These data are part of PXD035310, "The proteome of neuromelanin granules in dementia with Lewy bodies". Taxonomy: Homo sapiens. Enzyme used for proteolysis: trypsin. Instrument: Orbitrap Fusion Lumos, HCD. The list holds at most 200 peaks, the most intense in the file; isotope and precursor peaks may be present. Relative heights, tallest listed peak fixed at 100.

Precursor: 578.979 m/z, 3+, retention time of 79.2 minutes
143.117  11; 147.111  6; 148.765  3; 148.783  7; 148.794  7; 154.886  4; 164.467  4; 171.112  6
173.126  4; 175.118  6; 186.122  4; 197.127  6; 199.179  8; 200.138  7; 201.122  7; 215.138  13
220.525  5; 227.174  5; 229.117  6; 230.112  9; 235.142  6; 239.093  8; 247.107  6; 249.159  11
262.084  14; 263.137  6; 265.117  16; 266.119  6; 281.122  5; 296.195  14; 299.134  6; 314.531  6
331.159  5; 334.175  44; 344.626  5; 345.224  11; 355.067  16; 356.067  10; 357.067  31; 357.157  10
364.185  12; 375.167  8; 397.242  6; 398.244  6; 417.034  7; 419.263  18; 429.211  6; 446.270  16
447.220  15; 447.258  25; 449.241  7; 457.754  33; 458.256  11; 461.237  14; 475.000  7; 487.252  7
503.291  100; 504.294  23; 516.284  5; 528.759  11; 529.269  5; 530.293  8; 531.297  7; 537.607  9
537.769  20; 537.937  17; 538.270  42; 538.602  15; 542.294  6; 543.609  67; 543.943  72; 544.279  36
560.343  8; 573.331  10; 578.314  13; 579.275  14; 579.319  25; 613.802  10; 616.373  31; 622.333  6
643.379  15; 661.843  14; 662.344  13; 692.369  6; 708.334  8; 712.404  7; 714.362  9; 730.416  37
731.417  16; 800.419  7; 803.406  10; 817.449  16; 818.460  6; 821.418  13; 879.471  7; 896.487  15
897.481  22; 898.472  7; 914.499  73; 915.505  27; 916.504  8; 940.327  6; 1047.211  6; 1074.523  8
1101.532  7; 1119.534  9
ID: LGYILTC[+57.0215]PSNLGTGLR [99%]
Molecular formula: C76H127N21O23S
Monoisotopic mass: 1733.9134 Da
Bonds covered: 13 of 15
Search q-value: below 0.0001
Neutral mass: 1733.915 Da
Peak annotations: 143.117 [a2+], 171.112 [b2+], 175.118 [y1+], 197.127 [internal-LT-H2O], 199.179 [internal-IL-CO], 215.138 [internal-LT], 227.174 [internal-IL], 262.084 [internal-TC[+57.0215]], 281.122 [internal-PSN-H2O], 299.134 [internal-PSN], 334.175 [b3+], 345.224 [y3+], 357.157 [internal-LTC[+57.0215]-H2O], 375.167 [internal-LTC[+57.0215]], 419.263 [a4+], 446.270 [y4+], 447.258 [b4+], 449.241 [y9-NH3++], 457.754 [y9++], 458.256 [y9++ 13C], 503.291 [y5+], 504.294 [y5+ 13C], 528.759 [y10-H2O++], 537.769 [y10++], 560.343 [b5+], 616.373 [y6+], 643.379 [b6-H2O+], 692.369 [y13-H2O++], 712.404 [y7-H2O+], 730.416 [y7+], 731.417 [y7+ 13C], 800.419 [y8-NH3+], 803.406 [b7-H2O+], 817.449 [y8+], 821.418 [b7+], 896.487 [y9-H2O+], 897.481 [y9-NH3+], 914.499 [y9+], 915.505 [y9+ 13C], 916.504 [y9+ 13C2], 1074.523 [y10+], 1101.532 [b10-H2O+], 1119.534 [b10+]